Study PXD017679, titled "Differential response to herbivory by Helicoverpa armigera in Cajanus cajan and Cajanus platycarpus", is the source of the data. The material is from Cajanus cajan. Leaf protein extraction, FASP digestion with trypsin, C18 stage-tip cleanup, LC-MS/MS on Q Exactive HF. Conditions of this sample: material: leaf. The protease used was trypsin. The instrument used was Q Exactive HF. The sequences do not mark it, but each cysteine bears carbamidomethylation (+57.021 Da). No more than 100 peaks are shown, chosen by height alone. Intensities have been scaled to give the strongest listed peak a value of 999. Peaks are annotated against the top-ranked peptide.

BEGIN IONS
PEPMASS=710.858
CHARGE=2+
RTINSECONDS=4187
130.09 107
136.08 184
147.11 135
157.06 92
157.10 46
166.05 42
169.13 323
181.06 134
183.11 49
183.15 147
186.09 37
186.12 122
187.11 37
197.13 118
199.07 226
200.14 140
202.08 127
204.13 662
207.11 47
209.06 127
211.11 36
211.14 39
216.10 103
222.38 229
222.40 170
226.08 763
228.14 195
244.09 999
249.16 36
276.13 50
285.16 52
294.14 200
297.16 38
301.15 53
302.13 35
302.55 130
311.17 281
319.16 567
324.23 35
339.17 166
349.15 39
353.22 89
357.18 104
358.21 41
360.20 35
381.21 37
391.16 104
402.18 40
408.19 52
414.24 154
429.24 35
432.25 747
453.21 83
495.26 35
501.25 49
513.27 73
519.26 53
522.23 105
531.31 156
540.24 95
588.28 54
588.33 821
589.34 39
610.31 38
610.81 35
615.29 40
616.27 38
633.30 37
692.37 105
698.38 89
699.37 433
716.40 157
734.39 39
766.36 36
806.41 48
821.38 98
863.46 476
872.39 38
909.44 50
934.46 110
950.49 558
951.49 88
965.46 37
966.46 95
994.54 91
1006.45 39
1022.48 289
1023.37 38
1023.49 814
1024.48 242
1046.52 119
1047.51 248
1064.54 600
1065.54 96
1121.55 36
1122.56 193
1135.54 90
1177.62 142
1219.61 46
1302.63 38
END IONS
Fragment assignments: y1 147.11 | y2 204.13 | y3 319.16 | y4 432.25 | y5 531.31 | y6 588.33 | y7 716.40 | y8 863.46 | y9 950.49 | y10 1064.54 | y11 1177.62 | b2 244.09 | b3 357.18 | y1-17 130.09 | y2-18 186.12 | y2-17 187.11 | y3-18 301.15 | y3-17 302.13 | y4-18 414.24 | y7-18 698.38 | y7-17 699.37 | y10-18 1046.52 | y10-17 1047.51 | b2-18 226.08 | b3-18 339.17 | b4-18 453.21 | b5-18 540.24 | b8-18 872.39 | a2 216.10 | int GV 157.10 | int QG 186.09 | int NI-28 200.14 | int NS 202.08 | int NI 228.14 | int FQ 276.13 | int QGV 285.16 | int NSF 349.15 | y6 isotope 589.34 | y9 isotope 951.49 | y10 isotope 1065.54
Best candidate: ENINSFQGVLDGK - secure
Modifications: none | Molecular formula: C61H97N17O22 | Calculated mass: 1419.6994 Da | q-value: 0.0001 | Protein: ATP synthase subunit beta (KK1_007796, A0A151U754) | Position in protein: 516-528 | Protein's organism: Cajanus cajan | Residues the ladder does not order: E1-N2